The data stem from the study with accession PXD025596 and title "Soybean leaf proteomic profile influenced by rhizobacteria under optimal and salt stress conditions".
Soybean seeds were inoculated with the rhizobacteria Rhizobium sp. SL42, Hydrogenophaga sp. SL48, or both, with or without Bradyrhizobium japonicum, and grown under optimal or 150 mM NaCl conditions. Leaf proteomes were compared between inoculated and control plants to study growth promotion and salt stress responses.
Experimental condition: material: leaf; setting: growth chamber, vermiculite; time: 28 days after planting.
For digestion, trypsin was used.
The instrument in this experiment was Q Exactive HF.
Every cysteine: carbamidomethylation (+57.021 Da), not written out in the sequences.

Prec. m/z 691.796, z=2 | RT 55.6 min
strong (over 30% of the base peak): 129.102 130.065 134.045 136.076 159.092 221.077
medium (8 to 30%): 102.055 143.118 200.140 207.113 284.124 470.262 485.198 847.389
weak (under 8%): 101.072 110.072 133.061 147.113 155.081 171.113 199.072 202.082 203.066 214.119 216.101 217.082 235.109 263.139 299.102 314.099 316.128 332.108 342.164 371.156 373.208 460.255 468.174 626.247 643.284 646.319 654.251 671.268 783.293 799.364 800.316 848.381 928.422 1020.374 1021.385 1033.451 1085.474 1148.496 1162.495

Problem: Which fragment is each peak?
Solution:
| m/z | ion |
|---|---|
| 134.05 | y1 |
| 221.08 | y2 |
| 1020.37 | y9 |
| 1148.50 | y10 |
| 235.11 | b2 |
| 460.26 | b4 |
| 646.32 | b6 |
| 847.39 | b8 |
| 1162.50 | b10 |
| 203.07 | y2-H2O |
| 332.11 | y3-H2O |
| 207.11 | a2 |
| 155.08 | PG internal |
| 199.07 | ES-H2O internal |
| 200.14 | AK internal |
| 202.08 | SN internal |
| 217.08 | ES internal |
| 284.12 | PGE internal |
| 316.13 | WE internal |
| 371.16 | PGES internal |
| 485.20 | PGESN internal |
| 102.06 | immonium E |
| 136.08 | immonium Y |
| 159.09 | immonium W |
| 1021.39 | y9 isotope |

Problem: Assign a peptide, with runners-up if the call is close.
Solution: YAKPGESNWESD - confident

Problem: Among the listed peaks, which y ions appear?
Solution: y1, y2, y9 and y10.

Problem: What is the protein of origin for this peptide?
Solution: 2Fe-2S ferredoxin-type domain-containing protein (LOC100820264, I1MCT0), residues 183 to 194.